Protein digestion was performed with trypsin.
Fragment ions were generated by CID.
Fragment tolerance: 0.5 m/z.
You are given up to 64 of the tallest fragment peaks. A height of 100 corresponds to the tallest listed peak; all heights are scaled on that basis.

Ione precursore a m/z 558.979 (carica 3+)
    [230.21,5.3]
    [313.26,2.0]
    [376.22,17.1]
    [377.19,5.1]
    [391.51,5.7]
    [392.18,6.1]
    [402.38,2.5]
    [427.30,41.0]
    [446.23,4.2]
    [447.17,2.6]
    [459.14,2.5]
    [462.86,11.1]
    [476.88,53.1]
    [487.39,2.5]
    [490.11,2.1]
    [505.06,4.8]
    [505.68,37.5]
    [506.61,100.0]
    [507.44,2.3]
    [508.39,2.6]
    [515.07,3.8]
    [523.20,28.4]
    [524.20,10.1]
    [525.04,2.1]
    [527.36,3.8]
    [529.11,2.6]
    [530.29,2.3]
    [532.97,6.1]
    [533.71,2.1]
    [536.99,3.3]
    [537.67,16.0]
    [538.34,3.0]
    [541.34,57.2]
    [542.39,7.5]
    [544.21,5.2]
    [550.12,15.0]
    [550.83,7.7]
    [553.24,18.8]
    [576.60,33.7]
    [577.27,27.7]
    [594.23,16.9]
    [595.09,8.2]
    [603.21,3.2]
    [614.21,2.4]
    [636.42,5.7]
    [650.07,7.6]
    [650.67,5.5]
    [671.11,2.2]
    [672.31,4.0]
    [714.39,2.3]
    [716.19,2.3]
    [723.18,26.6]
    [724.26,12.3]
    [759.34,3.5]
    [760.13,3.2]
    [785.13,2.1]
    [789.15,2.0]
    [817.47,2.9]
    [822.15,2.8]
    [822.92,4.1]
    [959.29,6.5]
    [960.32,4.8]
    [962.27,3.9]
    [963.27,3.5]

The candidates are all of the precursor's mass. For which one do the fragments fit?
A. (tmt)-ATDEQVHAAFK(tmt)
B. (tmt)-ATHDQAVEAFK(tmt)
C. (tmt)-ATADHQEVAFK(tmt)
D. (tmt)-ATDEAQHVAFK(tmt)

Option B: (tmt)-ATHDQAVEAFK(tmt).

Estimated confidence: 99%
Peak annotations:
541.34: b8^2
476.88: b7^2
427.30: b6^2
576.60: b9^2
523.20: y2
723.18: y4
553.24: p-H2O^3
376.22: y1
594.23: y3
724.26: y4+i
524.20: y2+i
595.09: y3+i
377.19: y1+i